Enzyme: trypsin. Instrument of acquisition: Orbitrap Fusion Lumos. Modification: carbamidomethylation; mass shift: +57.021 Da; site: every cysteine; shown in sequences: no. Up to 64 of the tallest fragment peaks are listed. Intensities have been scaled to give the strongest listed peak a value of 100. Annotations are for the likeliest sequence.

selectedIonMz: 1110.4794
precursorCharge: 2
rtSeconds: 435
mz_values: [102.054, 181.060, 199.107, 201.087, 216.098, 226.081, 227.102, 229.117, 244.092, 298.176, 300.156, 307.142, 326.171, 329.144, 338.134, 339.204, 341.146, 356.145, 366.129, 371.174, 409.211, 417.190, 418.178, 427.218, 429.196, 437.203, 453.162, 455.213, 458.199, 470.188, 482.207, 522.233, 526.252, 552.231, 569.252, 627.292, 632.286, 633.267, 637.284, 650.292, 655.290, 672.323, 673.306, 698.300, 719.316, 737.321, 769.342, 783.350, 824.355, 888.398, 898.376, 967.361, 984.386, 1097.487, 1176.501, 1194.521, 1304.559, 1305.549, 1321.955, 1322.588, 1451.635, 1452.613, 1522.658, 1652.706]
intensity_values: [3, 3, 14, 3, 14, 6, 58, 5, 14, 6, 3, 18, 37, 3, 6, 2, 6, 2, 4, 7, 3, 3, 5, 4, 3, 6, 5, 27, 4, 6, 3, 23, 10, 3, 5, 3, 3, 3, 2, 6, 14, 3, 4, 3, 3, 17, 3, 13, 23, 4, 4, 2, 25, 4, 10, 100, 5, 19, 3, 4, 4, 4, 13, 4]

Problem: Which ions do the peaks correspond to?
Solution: 307.14: y2, 522.23: y4, 650.29: y5, 737.32: y6, 824.36: y7, 984.39: y8, 1194.52: y10, 1322.59: y11, 1451.64: y12, 1522.66: y13, 244.09: b2, 341.15: b3, 470.19: b4, 569.25: b5, 698.30: b6, 769.34: b7, 898.38: b8, 417.19: y3-H2O, 418.18: y3-NH3, 632.29: y5-H2O, 633.27: y5-NH3, 719.32: y6-H2O, 967.36: y8-NH3, 1176.50: y10-H2O, 1304.56: y11-H2O, 1305.55: y11-NH3, 226.08: b2-H2O, 453.16: b4-NH3, 552.23: b5-NH3, 216.10: a2, 199.11: internal-EP-CO, 201.09: internal-EA, 227.10: internal-EP, 229.12: internal-EV, 300.16: internal-VEA, 326.17: internal-PEV, 329.14: internal-AEQ, 338.13: internal-EPE-H2O, 339.20: internal-QPL, 356.15: internal-EPE, 371.17: internal-PLC, 429.20: internal-EVEA, 455.21: internal-EPEV, 526.25: internal-PEVEA, 655.29: internal-PEVEAE, 102.05: imm E

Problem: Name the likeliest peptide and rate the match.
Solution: NEPEVEAEQPLCSSQSQCK (confidence 99%)